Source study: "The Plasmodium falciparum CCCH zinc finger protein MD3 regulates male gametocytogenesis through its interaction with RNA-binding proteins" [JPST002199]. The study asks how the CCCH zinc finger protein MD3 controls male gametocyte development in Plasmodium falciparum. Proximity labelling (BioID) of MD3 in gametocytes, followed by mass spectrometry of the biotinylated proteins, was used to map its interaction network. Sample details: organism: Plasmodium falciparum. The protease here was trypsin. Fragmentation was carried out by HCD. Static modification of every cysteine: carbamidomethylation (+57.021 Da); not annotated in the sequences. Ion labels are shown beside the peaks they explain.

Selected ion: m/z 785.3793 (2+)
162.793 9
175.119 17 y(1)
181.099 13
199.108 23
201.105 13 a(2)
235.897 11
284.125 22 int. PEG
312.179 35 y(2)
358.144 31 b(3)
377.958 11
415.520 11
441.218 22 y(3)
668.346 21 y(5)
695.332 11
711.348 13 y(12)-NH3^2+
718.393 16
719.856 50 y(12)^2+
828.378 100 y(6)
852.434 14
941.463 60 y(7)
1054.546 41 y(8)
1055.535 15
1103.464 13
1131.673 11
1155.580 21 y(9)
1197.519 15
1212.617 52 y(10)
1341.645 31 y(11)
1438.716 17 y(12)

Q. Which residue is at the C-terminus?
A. That is arginine (R).

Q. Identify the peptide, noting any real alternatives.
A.
* MPEGTLICNLEHR (99%)